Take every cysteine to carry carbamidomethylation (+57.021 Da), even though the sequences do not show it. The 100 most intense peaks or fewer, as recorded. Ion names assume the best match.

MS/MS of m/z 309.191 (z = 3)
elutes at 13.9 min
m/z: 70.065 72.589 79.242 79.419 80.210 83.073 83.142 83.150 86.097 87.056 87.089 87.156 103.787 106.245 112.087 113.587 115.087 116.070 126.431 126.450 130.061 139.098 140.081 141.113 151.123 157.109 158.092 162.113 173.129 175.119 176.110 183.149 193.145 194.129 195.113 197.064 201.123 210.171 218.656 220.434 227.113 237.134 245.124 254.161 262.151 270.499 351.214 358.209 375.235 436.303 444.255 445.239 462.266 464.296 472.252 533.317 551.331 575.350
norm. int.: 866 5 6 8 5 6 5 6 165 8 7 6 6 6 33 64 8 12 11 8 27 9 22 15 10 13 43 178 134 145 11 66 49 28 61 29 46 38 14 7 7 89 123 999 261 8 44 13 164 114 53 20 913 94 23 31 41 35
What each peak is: y1 +R at 175.119; y2 +S at 262.151; y3 +L at 375.235; y4 +S at 462.266; y5 +I at 575.350; b2 +RP at 254.161; b3 +P at 351.214; b3++ at 176.110; b4 +I at 464.296; b5 +S at 551.331; y1-H2O at 157.109; y1-NH3 at 158.092; y2-NH3 at 245.124; y3-NH3 at 358.209; y4-H2O at 444.255; y4-NH3 at 445.239; b2-NH3 at 237.134; b5-H2O at 533.317; a4 at 436.303; internal IS-CO at 173.129; internal PP at 195.113; internal IS at 201.123; Imm-P at 70.065; Imm-L/I at 86.097; Imm-R-NH3 at 112.087
Candidate peptides:
1) RPPISLSR (99%)
Modified residues: none; Formula: C40H72N14O11; Calculated mass: 924.5505 Da; Bond coverage: 6 of 7; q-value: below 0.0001; Protein match: Large ribosomal subunit protein uL15/eL18 domain-containing protein (SMACR_06165, A0A8S8ZWQ9); Location: 6-13; Species: Sordaria macrospora; Measured neutral mass: 924.551 Da; Cleavage: one end was not made by the enzyme; Residues whose order the peaks leave open: R1-P2

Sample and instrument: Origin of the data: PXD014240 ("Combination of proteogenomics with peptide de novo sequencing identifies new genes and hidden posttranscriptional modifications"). The sample was sourced from Sordaria macrospora. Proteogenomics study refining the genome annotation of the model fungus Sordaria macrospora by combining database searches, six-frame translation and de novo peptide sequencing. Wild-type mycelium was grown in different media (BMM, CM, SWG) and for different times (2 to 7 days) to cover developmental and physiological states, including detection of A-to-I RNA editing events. Conditions of this sample: strain: R19027 (wild type); genotype: wild type; genome: PRJNA391581; material: mycelium; time: 7 days; medium: BMM liquid medium; method: trypsin digestion, pH 8. Digestion of the proteins employed trypsin.